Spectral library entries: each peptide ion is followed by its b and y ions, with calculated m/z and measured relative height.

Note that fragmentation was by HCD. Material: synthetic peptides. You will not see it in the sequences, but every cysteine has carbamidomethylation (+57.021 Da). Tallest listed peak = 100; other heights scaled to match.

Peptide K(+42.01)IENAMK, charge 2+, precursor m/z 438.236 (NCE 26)
147.113 19 y1
278.153 10 y2
284.197 15 b2
349.190 6 y3
413.239 5 b3
463.233 12 y4
527.282 3 b4
592.276 100 y5
598.320 19 b5
705.360 40 y6
729.360 3 b6

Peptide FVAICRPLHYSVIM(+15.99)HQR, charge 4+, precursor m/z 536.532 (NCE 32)
175.119 11 y1
220.622 2 y3++
247.144 33 b2
294.140 1 y4++
303.178 8 y2
318.181 8 b3
350.682 5 y5++
400.216 2 y6++
440.236 14 y3
443.732 4 y7++
518.277 2 y12+++
525.263 13 y8++
571.621 10 y13+++
587.272 14 y4
593.793 5 y9++
609.315 16 y14+++
629.332 2 b10++
632.994 100 y15+++
666.017 14 y16+++
672.848 2 b11++
698.861 2 y11++
700.356 18 y5
722.382 3 b12++
799.424 9 y6
856.927 10 y13++
886.456 22 y7
913.469 2 y14++
948.988 1 y15++
1049.520 10 y8

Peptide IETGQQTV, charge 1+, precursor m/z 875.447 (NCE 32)
118.086 34 y1
219.134 26 y2
243.134 100 b2
344.182 49 b3
347.193 51 y3
401.203 21 b4
475.251 11 y4
529.262 62 b5
633.320 31 y6
657.320 48 b6
758.368 18 b7